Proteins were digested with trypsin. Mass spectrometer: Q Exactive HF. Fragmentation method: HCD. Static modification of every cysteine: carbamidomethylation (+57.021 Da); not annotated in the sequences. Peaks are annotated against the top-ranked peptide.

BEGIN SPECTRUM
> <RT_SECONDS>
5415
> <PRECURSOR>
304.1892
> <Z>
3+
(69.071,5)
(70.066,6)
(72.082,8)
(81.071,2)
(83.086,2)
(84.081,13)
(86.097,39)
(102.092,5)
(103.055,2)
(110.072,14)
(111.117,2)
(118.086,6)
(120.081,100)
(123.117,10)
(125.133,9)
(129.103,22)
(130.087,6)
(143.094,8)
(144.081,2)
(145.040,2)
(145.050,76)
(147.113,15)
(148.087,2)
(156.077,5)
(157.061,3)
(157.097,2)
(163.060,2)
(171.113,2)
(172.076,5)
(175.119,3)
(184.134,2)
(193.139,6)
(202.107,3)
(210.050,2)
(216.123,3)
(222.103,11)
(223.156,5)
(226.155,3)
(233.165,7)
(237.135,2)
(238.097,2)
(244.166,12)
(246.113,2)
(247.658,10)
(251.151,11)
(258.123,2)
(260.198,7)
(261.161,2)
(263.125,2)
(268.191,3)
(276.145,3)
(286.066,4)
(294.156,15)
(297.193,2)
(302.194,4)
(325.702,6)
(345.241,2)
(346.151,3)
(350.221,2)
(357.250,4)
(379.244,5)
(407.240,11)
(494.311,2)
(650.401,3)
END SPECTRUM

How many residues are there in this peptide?
It has 8 residues.

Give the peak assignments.
147.113 y1 +K
244.166 y2 +P
357.250 y3 +L
494.311 y4 +H
247.658 y4(2+)
297.193 y5(2+) +V
650.401 y6 +G
325.702 y6(2+)
261.161 b2 +FL
129.103 y1-H2O
130.087 y1-NH3
226.155 y2-H2O
233.165 a2
157.097 internal-GV
171.113 internal-LG
223.156 internal-HL-CO
237.135 internal-VH
251.151 internal-HL
294.156 internal-GVH
350.221 internal-VHL
407.240 internal-LGVH
70.066 P immonium
72.082 V immonium
84.081 K-NH3 immonium
86.097 L/I immonium
110.072 H immonium
120.081 F immonium

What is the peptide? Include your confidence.
FLGVHLPK 0.99

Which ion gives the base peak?
What appears at m/z 120.081 is F immonium, namely the immonium ion of phenylalanine.

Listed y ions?
y1, y2, y3, y4, y5 and y6.

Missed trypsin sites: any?
No missed sites.